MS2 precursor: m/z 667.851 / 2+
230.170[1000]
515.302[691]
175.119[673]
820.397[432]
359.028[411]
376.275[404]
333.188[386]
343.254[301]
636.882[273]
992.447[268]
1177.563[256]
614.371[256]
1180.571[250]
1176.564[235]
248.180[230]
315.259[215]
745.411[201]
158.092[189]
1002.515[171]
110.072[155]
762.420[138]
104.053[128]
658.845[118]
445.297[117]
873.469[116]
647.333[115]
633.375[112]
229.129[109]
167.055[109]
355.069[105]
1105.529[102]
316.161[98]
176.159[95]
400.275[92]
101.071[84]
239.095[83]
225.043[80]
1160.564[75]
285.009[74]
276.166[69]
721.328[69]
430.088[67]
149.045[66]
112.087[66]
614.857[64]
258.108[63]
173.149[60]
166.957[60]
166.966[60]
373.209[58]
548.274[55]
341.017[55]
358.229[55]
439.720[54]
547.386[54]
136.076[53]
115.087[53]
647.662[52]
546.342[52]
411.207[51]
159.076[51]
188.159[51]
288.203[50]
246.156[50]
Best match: [+229.1629]-LGDVMQESAR
Probability correct: 0.99
Lower-ranked matches: none found
PTMs: a TMT 6/10/11-plex tag on the N-terminus; Formula: C52[13C]4H96N15[15N]O19S; Calculated monoisotopic mass: 1333.6863 Da; Share of listed intensity explained: 56%; Backbone bonds with an ion: 9 of 9; Organism: Oceanidesulfovibrio marinus
Explained peaks: 101.071 [Imm-Q]; 104.053 [Imm-M]; 112.087 [Imm-R-NH3]; 158.092 [y_1-NH3]; 159.076 [internal SA]; 175.119 [y_1]; 229.129 [y_2-NH3]; 230.170 [cleaved tag]; 246.156 [y_2]; 258.108 [internal QE]; 315.259 [a_1]; 316.161 [y_3-NH3]; 333.188 [y_3]; 343.254 [b_1]; 400.275 [b_2]; 515.302 [b_3]; 614.371 [b_4]; 658.845 [precursor-H2O^2+]; 721.328 [y_6]; 745.411 [b_5]; 820.397 [y_7]; 873.469 [b_6]; 992.447 [y_9]; 1002.515 [b_7]

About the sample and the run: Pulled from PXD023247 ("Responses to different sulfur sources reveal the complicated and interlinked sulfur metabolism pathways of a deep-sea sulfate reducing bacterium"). Sampled organism(s): Oceanidesulfovibrio marinus. The protein sample was treated with trypsin for digestion. Tandem mass spectra were obtained on Q Exactive Plus by means of HCD fragmentation.